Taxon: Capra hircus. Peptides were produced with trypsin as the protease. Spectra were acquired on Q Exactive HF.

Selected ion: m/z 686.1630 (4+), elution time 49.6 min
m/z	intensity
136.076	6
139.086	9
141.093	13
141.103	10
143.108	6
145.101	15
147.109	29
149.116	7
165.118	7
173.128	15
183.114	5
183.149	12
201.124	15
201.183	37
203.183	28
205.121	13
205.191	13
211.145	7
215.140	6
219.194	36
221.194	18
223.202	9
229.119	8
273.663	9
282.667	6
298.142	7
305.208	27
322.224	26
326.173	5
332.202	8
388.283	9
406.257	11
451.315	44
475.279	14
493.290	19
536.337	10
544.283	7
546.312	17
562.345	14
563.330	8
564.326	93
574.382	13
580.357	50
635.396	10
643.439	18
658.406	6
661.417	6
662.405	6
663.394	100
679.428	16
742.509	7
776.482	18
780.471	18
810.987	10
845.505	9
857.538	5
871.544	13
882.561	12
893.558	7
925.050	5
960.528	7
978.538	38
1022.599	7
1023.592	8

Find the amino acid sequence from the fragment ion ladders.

The precursor has m/z 686.1630 and charge 4+, which gives a neutral mass of 2740.623 Da.

y-ion ladder, read starting at the C-terminus, from H2O plus a proton (19.018):
y1 451.315: +432.297 = K(+304.21)
y2 580.357: +129.042 = E
y3 679.428: +99.071 = V
y4 780.471: +101.043 = T
y5 893.558: +113.087 = L/I
y6 1022.599: +129.041 = E
Difference between MH+ and the last y ion: 1719.03 = residues not identified by this step

b series, N-terminal end first, starting from the mass of a proton (1.007):
b1 406.257: +405.250 = T with the terminal +304.21
b2 493.290: +87.033 = S
b3 564.326: +71.036 = A
b4 663.394: +99.068 = V
b5 776.482: +113.088 = L/I
b7 978.538: +202.056 = tentatively D + S, order unknown

The complement of y 1022.599 lies 741.50 from b 978.538: residues not identified by this step

Combined: (itraq8)-TSAVL[gap 202.056][gap 741.50]ELTVEK(itraq8). These steps give only the mass of each gap. Any L could be I.

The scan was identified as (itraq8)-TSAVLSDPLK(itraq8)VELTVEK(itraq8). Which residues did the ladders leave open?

202.056 Da is SD, whose residues add up to 202.059.
741.50 Da is PLK(itraq8)V, whose residues add up to 741.506.
Its calculated mass is 2740.635 Da, and the precursor gives 2740.623.

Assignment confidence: confident, 99%
Assignments: {"173.128": "int LS-CO", "183.114": "int LS-H2O", "183.149": "int PL-CO", "201.124": "int LS", "211.145": "int PL", "215.140": "int LT", "229.119": "int VE", "305.208": "whole tag", "406.257": "b1", "451.315": "y1", "475.279": "b2-H2O", "493.290": "b2", "536.337": "a3", "546.312": "b3-H2O", "562.345": "y2-H2O", "563.330": "y2-NH3", "564.326": "b3", "580.357": "y2", "635.396": "a4", "643.439": "int PLK(itraq8)", "661.417": "y3-H2O", "662.405": "y3-NH3", "663.394": "b4", "679.428": "y3", "742.509": "int PLK(itraq8)V", "776.482": "b5", "780.471": "y4", "810.987": "b10^2", "845.505": "b6-H2O", "882.561": "y10^2", "893.558": "y5", "925.050": "b12^2", "960.528": "b7-H2O", "978.538": "b7", "1022.599": "y6", "1023.592": "b14-NH3^2"}